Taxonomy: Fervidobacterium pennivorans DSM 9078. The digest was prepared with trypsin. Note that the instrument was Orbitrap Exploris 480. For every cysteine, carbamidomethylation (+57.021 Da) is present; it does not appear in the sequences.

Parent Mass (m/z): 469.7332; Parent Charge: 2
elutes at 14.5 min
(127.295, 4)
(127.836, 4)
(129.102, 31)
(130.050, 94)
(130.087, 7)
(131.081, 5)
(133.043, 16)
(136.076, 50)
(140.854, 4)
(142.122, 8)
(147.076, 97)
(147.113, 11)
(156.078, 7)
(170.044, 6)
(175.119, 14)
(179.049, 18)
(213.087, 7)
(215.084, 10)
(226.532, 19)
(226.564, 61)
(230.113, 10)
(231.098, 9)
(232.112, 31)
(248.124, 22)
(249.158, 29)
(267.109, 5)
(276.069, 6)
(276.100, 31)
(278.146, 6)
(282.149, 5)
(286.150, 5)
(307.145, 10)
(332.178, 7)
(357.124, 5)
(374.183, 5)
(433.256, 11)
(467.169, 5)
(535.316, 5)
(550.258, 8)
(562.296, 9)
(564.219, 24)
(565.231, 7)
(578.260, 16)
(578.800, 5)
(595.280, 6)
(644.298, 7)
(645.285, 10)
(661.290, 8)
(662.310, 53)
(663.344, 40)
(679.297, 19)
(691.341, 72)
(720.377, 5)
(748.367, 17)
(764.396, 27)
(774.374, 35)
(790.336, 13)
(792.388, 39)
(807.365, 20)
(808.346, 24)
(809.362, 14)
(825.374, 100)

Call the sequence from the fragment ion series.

Taking the precursor at m/z 469.7332 with its charge of 2+, we get a neutral mass of 937.452 Da.

y series, read from the C-terminus, starting from water plus a proton (19.018):
y1 147.076: +128.058 = Q
y2 248.124: +101.048 = T
y? 662.310: +414.186 = residues not identified by this step
y? 825.374: +163.064 = Y
How far from the last y ion to MH+? 113.09 = L/I

b series, reading in from the N-terminus, initial value a proton (1.007):
b? 433.256: +432.249 = residues not identified by this step
b? 562.296: +129.040 = E
b? 691.341: +129.045 = E
b? 792.388: +101.047 = T
From the last b ion to the whole peptide (MH+, less water): 128.06 = Q

b 433.256 plus y 662.310 differs from the neutral mass plus two protons by 156.10 = R

The peptide comes out as IYREETQ, calculated mass 937.451 Da. The masses do not tell L from I, so that choice is not read from the ladders.

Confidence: almost certain, 99%
Ions assigned:
| m/z | ion |
|---|---|
| 147.076 | y_1 |
| 248.124 | y_2 |
| 662.310 | y_5 |
| 825.374 | y_6 |
| 433.256 | b_3 |
| 562.296 | b_4 |
| 691.341 | b_5 |
| 792.388 | b_6 |
| 130.050 | y_1-NH3 |
| 230.113 | y_2-H2O |
| 231.098 | y_2-NH3 |
| 644.298 | y_5-H2O |
| 645.285 | y_5-NH3 |
| 807.365 | y_6-H2O |
| 808.346 | y_6-NH3 |
| 774.374 | b_6-H2O |
| 249.158 | a_2 |
| 663.344 | a_5 |
| 764.396 | a_6 |
| 286.150 | internal-RE |
| 578.260 | internal-YREE |
| 136.076 | Y immonium |